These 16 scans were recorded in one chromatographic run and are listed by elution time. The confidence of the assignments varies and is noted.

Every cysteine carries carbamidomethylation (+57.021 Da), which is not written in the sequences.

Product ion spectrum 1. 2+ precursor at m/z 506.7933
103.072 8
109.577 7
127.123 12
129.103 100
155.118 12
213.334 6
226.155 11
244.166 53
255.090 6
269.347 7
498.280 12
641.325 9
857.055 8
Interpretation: KPATDGAKPK
Estimated confidence: 90%
Calculated mass: 1011.5713 Da
Bond coverage: 3 of 9
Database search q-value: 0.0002
Annotated peaks:
mz,ion
129.103,y1-H2O+
226.155,b2+
244.166,y2+
498.280,parent-NH3++
641.325,b7+

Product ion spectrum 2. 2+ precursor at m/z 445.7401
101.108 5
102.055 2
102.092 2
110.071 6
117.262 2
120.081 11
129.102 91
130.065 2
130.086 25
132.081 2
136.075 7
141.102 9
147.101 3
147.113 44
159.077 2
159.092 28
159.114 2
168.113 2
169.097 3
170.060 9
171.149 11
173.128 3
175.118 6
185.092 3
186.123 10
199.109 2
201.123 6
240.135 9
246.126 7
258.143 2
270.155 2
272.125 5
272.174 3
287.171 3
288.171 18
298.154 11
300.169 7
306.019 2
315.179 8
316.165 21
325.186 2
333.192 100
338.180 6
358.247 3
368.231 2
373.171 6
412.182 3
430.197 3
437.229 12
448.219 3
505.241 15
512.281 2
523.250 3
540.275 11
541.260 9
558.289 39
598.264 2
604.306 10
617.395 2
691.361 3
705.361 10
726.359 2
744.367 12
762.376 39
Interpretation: KGTVGDWK
Estimated confidence: 99%
Calculated mass: 889.4658 Da
Bond coverage: 7 of 7
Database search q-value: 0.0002
Annotated peaks:
mz,ion
101.108,a1+
129.102,y1-H2O+
130.086,y1-NH3+
147.113,y1+
159.077,int GT
159.092,Imm-W
168.113,b2-H2O+
169.097,b2-NH3+
173.128,int TV-CO
186.123,b2+
201.123,int TV
240.135,int GTV-H2O
258.143,int GTV
272.125,int VGD
287.171,b3+
315.179,y2-H2O+
316.165,y2-NH3+
333.192,y2+
368.231,b4-H2O+
373.171,int TVGD
437.229,parent-NH3++
448.219,y3+
505.241,y4+
540.275,b6-H2O+
541.260,b6-NH3+
558.289,b6+
604.306,y5+
705.361,y6+
726.359,b7-H2O+
744.367,b7+
762.376,y7+

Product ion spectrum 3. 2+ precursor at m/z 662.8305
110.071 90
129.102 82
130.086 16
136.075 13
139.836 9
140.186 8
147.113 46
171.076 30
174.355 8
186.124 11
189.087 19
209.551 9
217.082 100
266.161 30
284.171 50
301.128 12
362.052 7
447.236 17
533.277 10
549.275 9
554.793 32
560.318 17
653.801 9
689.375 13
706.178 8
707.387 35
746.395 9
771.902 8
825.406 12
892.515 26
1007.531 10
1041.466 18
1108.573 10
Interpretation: TDTDGKFLYHK
Estimated confidence: 99%
Calculated mass: 1323.6459 Da
Bond coverage: 7 of 10
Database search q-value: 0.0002
Annotated peaks:
mz,ion
110.071,Imm-H
129.102,y1-H2O+
130.086,y1-NH3+
136.075,Imm-Y
147.113,y1+
186.124,int GK
189.087,a2+
217.082,b2+
266.161,y2-H2O+
284.171,y2+
301.128,b6-NH3++
447.236,y3+
554.793,y9++
560.318,y4+
707.387,y5+
1007.531,y8+
1108.573,y9+

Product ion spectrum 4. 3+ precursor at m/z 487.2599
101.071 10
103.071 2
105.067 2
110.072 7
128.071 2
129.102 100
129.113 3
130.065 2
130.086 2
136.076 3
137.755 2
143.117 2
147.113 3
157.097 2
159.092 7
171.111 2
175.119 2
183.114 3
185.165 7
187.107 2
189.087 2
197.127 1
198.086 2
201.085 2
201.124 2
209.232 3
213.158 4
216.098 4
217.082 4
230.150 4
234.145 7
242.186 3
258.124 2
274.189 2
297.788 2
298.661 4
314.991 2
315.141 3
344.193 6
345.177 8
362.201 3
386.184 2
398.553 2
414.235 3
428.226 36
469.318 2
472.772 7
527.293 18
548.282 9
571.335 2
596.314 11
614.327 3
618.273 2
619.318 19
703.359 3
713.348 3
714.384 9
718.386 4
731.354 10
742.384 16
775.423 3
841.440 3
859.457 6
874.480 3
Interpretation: RGVDVSQVAWQSK
Estimated confidence: 99%
Calculated mass: 1458.7579 Da
Bond coverage: 9 of 12
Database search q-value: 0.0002
Annotated peaks:
mz,ion
101.071,Imm-Q
129.102,y1-H2O+
129.113,a1+
130.086,y1-NH3+
147.113,y1+
159.092,Imm-W
234.145,y2+
298.661,b6-H2O++
344.193,y3-H2O+
345.177,y3-NH3+
362.201,y3+
386.184,int AWQ
414.235,int VSQV
428.226,b4+
527.293,b5+
548.282,y4+
596.314,b6-H2O+
614.327,b6+
619.318,y5+
714.384,a7+
718.386,y6+
742.384,b7+
841.440,b8+

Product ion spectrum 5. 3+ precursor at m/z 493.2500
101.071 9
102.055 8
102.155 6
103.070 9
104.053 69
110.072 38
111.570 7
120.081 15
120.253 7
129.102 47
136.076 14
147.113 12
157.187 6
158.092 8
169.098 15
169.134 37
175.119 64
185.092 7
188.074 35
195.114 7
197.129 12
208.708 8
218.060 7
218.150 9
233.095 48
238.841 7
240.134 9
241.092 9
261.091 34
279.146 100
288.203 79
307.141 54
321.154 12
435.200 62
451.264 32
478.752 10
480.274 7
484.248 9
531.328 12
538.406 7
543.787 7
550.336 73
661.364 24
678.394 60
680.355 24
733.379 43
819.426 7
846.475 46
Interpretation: MENGSILSDKDLR
Estimated confidence: 99%
Calculated mass: 1476.7242 Da
Bond coverage: 7 of 12
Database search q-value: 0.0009
Annotated peaks:
mz,ion
102.055,Imm-E
104.053,Imm-M
158.092,y1-NH3+
175.119,y1+
233.095,a2+
261.091,b2+
288.203,y2+
480.274,y8++
531.328,y4+
543.787,y10-NH3++
733.379,y6+
846.475,y7+

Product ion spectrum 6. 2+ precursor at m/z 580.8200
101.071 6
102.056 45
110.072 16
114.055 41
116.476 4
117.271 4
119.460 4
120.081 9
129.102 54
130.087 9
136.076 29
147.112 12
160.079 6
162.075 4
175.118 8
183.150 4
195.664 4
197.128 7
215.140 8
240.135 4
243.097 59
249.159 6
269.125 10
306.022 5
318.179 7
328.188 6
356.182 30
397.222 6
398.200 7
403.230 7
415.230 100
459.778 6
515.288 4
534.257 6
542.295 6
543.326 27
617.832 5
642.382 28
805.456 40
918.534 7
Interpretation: [Acetyl]-AELYVKPGNK
Estimated confidence: 99%
Calculated mass: 1159.6237 Da
Bond coverage: 8 of 9
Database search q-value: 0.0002
Annotated peaks:
mz,ion
102.056,Imm-E
114.055,b1+
129.102,y1-H2O+
130.087,y1-NH3+
136.076,Imm-Y
147.112,y1+
243.097,b2+
269.125,int PGN
318.179,y3+
328.188,a3+
356.182,b3+
397.222,y4-H2O+
398.200,y4-NH3+
403.230,y7++
415.230,y4+
459.778,y8++
515.288,y9-H2O++
543.326,y5+
642.382,y6+
805.456,y7+
918.534,y8+

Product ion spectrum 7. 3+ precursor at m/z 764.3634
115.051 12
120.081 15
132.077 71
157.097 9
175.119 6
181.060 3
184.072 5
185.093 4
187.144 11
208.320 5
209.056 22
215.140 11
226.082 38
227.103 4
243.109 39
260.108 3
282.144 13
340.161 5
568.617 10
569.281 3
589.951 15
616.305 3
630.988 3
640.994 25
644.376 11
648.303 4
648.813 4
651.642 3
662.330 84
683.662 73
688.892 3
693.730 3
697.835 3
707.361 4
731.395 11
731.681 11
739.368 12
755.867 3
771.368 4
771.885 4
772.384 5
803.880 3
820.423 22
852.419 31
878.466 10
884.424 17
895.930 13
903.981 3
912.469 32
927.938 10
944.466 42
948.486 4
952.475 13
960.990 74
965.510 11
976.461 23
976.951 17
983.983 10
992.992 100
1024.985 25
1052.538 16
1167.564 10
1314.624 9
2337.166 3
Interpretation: NQPPSPEFVARPVGVCSM[Oxidation]M[Oxidation]R
Estimated confidence: 90%
Calculated mass: 2290.0657 Da
Bond coverage: 8 of 19
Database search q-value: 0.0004
Annotated peaks:
mz,ion
120.081,Imm-F
175.119,y1+
226.082,b2-NH3+
243.109,b2+
340.161,b3+
616.305,y11-CH4SO++
648.303,y11++
683.662,y18+++
697.835,y12++
739.368,y13-CH4SO++
771.368,y13++
852.419,y15-CH4SO++
884.424,y15++
927.938,y16++
944.466,y17-CH4SO++
976.461,y17++
976.951,b18-NH3++
992.992,y18-CH4SO++
1024.985,y18++
Probable co-eluting peptide: LTFDSSFSPNTGKK/2 at m/z 764.89, with b2+ 215.140, y6+ 644.376, y8+ 878.466, y9+ 965.510, y10+ 1052.538, y11+ 1167.564, y12+ 1314.624

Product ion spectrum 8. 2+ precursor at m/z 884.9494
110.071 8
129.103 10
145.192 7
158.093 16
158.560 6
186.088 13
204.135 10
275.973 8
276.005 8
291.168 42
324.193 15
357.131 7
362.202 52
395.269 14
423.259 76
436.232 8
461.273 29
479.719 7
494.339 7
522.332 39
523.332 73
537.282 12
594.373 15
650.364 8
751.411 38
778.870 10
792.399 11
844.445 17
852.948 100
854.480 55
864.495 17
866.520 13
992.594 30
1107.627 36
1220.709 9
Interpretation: NASEM[Oxidation]IDKLTLTFNR
Estimated confidence: 99%
Calculated mass: 1767.8825 Da
Bond coverage: 9 of 14
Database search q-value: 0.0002
Annotated peaks:
mz,ion
158.093,a2+
186.088,b2+
436.232,y3+
537.282,y4+
650.364,y5+
751.411,y6+
852.948,parent-CH4SO++
864.495,y7+
992.594,y8+
1107.627,y9+
1220.709,y10+

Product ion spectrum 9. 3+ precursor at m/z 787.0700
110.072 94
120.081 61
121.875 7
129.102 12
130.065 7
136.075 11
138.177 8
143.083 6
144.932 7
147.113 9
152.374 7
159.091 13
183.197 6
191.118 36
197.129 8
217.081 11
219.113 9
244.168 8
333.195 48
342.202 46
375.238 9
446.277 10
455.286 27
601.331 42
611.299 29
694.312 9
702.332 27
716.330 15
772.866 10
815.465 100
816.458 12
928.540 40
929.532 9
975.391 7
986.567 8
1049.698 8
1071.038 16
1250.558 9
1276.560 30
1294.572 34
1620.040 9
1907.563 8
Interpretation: AFSMDDRIAWTHITIPESLR
Estimated confidence: 90%
Calculated mass: 2358.1791 Da
Bond coverage: 6 of 19
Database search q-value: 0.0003
Annotated peaks:
mz,ion
110.072,Imm-H
120.081,Imm-F
159.091,Imm-W
191.118,a2+
217.081,int ES
219.113,b2+
375.238,y3+
601.331,y5+
716.330,b12++
772.866,b13++
815.465,y7+
928.540,y8+
1071.038,y18++
1276.560,b11-H2O+
1294.572,b11+

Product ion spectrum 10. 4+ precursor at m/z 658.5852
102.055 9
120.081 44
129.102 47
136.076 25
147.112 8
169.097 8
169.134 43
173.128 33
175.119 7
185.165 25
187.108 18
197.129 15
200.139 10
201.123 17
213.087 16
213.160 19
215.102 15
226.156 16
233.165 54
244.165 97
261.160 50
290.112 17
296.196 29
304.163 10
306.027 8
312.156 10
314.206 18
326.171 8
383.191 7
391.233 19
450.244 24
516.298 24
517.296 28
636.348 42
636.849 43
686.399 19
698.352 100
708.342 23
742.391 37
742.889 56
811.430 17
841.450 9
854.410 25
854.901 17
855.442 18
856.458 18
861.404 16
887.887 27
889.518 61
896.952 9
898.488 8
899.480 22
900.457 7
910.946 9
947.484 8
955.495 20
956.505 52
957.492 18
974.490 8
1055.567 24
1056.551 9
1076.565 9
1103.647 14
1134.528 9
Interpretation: VDVFREDLCTKTENLLGSYFPK
Estimated confidence: 90%
Calculated mass: 2630.3050 Da
Bond coverage: 10 of 21
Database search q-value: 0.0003
Annotated peaks:
mz,ion
102.055,Imm-E
120.081,Imm-F
129.102,y1-H2O+
136.076,Imm-Y
147.112,y1+
187.108,a2+
215.102,b2+
226.156,y2-H2O+
244.165,y2+
391.233,y3+
698.352,y6+
811.430,y7+
854.410,b14++
861.404,b7+
910.946,b15++
974.490,b8+
1134.528,b9+

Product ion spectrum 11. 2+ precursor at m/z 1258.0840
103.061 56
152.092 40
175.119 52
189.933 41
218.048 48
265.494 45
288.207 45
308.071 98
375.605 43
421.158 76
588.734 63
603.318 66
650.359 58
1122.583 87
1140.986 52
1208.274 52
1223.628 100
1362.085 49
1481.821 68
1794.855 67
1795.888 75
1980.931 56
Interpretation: M[Oxidation]CINSVGNGDIDTPFEVSQFLR
Estimated confidence: 90%
Calculated mass: 2514.1519 Da
Bond coverage: 9 of 21
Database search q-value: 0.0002
Annotated peaks:
mz,ion
175.119,y1+
288.207,y2+
308.071,b2+
421.158,b3+
650.359,y5+
1122.583,y9+
1223.628,y10+
1794.855,y16+
1980.931,y18+

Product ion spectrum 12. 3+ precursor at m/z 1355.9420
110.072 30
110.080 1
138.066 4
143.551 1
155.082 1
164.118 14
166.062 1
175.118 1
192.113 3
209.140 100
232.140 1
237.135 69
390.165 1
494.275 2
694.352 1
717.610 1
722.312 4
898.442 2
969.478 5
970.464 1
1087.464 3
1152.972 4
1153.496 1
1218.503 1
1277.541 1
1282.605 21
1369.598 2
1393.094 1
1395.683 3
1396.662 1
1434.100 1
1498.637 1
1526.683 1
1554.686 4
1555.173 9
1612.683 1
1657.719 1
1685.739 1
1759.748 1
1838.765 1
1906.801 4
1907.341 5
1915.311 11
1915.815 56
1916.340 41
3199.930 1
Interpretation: HVPGASFFDIEECRDTASPYEMMLPSEAGFAEYVGR
Estimated confidence: 90%
Calculated mass: 4064.8019 Da
Bond coverage: 11 of 35
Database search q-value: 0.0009
Annotated peaks:
mz,ion
110.072,Imm-H
155.082,int PG
175.118,y1+
209.140,a2+
232.140,y2+
237.135,b2+
390.165,int PYE
494.275,y4+
694.352,y6+
898.442,y8+
969.478,y9+
1282.605,y12+
1395.683,y13+
1554.686,y27++
1685.739,y29++
1915.815,b17-NH3+

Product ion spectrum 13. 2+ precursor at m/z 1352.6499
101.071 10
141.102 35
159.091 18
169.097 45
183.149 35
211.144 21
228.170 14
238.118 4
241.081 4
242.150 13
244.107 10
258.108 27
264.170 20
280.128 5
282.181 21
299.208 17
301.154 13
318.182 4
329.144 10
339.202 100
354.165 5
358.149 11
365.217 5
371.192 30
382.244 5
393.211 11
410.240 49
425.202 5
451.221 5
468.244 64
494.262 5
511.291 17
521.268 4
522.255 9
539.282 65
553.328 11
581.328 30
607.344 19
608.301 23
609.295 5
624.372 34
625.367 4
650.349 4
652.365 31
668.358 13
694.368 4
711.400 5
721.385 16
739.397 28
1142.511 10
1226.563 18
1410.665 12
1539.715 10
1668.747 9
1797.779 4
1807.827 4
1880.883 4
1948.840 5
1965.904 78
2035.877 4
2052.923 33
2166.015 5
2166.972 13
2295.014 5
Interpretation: APLQELSPAEEEALRMDFTSNGWL
Estimated confidence: 99%
Calculated mass: 2703.2850 Da
Bond coverage: 13 of 23
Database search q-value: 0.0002
Annotated peaks:
mz,ion
101.071,Imm-Q
141.102,a2+
159.091,Imm-W
169.097,b2+
183.149,int PL-CO
211.144,int PL
242.150,int LQ
244.107,int GW
258.108,int QE
264.170,b3-H2O+
282.181,b3+
318.182,y2+
339.202,int PLQ
358.149,int NGW
371.192,int LQE
382.244,a4+
393.211,b4-NH3+
410.240,b4+
468.244,int PLQE
521.268,b5-H2O+
522.255,b5-NH3+
539.282,b5+
581.328,int PLQEL
624.372,a6+
652.365,b6+
668.358,int PLQELS
711.400,a7+
721.385,b7-H2O+
739.397,b7+
1226.563,y10+
1410.665,y12+
1539.715,y13+
1668.747,y14+
1797.779,y15+
1880.883,b17+
1948.840,y17-NH3+
1965.904,y17+
2035.877,y18-NH3+
2052.923,y18+
2166.015,y19+
2295.014,y20+

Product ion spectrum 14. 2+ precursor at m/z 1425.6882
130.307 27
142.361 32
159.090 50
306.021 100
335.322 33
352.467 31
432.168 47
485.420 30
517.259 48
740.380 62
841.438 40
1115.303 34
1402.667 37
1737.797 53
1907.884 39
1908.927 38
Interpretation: GMWGLVNNAGISTFGEVEFTSLETYK
Estimated confidence: 60%
Other candidates: other (40%)
Annotated peaks:
mz,ion
159.090,Imm-W
432.168,b4+
740.380,y6+
1402.667,y12+

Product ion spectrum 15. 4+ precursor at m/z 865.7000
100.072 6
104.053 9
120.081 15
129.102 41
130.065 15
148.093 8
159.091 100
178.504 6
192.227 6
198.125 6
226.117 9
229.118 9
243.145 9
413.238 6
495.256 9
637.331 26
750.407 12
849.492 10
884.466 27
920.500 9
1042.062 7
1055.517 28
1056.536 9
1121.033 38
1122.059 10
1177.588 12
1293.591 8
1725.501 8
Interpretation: AKDLVELDPEVEGTKPSATEMIWAVLAAFNKS
Estimated confidence: 90%
Calculated mass: 3458.7643 Da
Bond coverage: 9 of 31
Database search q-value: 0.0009
Annotated peaks:
mz,ion
104.053,Imm-M
120.081,Imm-F
159.091,Imm-W
229.118,int DL
243.145,int NK
495.256,y4+
637.331,y6+
750.407,y7+
849.492,y8+
884.466,b8+
920.500,y9+
1055.517,b20++
1121.033,b21++
1177.588,b22++

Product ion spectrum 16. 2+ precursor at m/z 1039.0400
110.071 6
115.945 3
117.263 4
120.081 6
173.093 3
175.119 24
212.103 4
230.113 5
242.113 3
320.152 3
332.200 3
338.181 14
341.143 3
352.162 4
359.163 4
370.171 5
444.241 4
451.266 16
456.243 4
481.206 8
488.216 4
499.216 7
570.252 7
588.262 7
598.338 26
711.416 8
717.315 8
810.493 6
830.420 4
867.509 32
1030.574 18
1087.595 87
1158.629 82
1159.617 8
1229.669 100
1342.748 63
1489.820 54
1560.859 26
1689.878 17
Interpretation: GATSAEAFLAAGYGVLFLYR
Estimated confidence: 99%
Calculated mass: 2076.0680 Da
Bond coverage: 15 of 19
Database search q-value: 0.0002
Annotated peaks:
mz,ion
120.081,Imm-F
173.093,int AT
175.119,y1+
212.103,b3-H2O+
230.113,b3+
338.181,y2+
370.171,b5-H2O+
451.266,y3+
499.216,b6-H2O+
570.252,b7-H2O+
588.262,b7+
598.338,y4+
711.416,y5+
717.315,b8-H2O+
810.493,y6+
867.509,y7+
1030.574,y8+
1087.595,y9+
1158.629,y10+
1229.669,y11+
1342.748,y12+
1489.820,y13+
1560.859,y14+

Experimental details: The sample was prepared from Homo sapiens. Recorded for this sample: run type: fraction series; material: kidney cortex biopsy, pooled; fraction: gel slice 17. Digestion enzyme: trypsin. MS instrument: Q Exactive HF.